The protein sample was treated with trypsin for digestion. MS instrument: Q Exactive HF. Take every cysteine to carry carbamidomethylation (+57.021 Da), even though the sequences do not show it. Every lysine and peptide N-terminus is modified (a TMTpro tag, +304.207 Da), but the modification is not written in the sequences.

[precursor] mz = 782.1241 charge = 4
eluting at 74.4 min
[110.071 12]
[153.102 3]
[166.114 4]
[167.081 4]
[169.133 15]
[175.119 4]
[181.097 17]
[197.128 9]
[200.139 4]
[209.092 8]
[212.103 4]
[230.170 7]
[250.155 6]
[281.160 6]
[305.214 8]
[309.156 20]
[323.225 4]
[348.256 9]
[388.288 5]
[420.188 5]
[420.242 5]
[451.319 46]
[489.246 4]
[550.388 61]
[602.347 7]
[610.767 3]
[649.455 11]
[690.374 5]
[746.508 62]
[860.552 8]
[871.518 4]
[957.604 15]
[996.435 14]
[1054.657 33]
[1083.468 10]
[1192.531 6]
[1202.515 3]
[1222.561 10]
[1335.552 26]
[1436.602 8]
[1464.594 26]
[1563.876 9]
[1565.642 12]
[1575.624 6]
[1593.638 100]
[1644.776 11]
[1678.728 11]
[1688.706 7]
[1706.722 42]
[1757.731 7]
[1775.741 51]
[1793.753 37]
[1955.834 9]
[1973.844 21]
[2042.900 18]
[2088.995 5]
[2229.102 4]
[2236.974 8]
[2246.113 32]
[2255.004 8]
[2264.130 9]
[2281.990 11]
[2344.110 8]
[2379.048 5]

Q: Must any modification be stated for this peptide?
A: Yes, specifically phosphorylation on T15.

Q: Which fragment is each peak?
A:
1593.638: b11
746.508: y4
550.388: y2
1775.741: b13-H2O
451.319: y1
1706.722: b12
1793.753: b13
1054.657: y7
1464.594: b10
1335.552: b9
1973.844: b15-H3PO4
309.156: internal PPN
957.604: y6
169.133: internal PV-CO
996.435: b6
1565.642: a11
110.071: imm(H)
2281.990: b18-H3PO4
1678.728: a12
649.455: y3
1083.468: b7
197.128: internal PV
860.552: y5
305.214: cleaved tag
1436.602: a10
1688.706: b12-H2O
1575.624: b11-H2O
2379.048: b19-H3PO4
212.103: internal PN
610.767: b8^2
1202.515: b8-H2O

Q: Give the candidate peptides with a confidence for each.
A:
1) SNSQCDSHDEEISPT(+79.97)PPNPVVK - fairly confident, 85%
2) SNSQCDSHDEEIS(+79.97)PTPPNPVVK - doubtful, 15%
The site of the modification is ambiguous.